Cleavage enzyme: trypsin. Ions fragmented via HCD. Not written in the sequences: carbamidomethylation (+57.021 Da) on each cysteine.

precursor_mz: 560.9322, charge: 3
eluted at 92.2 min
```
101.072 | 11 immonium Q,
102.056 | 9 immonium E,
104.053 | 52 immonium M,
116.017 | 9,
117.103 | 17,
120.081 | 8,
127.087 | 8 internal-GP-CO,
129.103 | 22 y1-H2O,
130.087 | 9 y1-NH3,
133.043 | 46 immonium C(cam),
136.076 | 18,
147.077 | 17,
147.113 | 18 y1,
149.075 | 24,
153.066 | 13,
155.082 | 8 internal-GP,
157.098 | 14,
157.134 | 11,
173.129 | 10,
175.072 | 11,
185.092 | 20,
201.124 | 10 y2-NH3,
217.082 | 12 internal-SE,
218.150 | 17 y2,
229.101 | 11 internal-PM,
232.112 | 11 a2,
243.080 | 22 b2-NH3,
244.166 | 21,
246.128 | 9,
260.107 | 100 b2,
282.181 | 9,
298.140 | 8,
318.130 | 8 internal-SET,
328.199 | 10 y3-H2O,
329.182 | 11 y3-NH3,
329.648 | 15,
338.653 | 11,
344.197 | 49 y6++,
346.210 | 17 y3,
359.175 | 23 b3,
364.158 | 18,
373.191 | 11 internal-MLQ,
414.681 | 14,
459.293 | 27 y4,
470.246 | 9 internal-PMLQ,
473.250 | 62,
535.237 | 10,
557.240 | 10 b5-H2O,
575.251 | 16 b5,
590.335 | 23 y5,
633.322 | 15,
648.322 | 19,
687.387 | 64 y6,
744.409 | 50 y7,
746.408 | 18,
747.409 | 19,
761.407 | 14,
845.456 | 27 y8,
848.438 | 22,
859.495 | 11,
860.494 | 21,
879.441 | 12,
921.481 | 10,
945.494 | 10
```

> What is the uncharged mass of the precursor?
The neutral mass is 1679.775 Da, from (m/z − 1.00728) × 3.

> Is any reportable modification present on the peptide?
None to report.

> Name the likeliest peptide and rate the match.
MQVSETCTGPMLQAK
Match confidence: 0.99

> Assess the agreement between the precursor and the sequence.
Theoretical m/z 560.9300; mass error +4.0 ppm.